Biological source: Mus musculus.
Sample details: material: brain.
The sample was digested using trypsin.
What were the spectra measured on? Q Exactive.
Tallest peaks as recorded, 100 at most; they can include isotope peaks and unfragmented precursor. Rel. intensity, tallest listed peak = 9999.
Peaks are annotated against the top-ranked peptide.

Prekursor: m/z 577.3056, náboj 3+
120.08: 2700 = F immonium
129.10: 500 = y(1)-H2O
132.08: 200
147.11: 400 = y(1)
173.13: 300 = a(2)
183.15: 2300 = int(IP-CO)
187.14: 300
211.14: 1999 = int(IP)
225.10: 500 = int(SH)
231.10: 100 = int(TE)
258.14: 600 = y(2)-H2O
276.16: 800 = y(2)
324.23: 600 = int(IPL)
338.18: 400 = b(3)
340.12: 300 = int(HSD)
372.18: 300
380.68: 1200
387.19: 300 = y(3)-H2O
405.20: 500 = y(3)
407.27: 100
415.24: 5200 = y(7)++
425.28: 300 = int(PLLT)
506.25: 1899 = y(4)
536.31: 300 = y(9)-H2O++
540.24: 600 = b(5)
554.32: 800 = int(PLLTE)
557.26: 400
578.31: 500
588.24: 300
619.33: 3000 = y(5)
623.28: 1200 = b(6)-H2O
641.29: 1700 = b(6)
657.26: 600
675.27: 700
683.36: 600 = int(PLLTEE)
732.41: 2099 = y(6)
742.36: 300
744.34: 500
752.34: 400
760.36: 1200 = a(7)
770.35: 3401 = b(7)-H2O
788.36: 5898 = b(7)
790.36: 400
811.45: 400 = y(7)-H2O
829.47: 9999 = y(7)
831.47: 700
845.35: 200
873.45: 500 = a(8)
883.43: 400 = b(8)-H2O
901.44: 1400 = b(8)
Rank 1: LSHSDTFIPLLTEEK
Match confidence: almost certain
Theoretical neutral mass: 1728.8934 Da | Precursor error: +0.9 ppm | Share of listed intensity explained: 88% | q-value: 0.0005 | Stretches of unproven order: L1-H3, S4-D5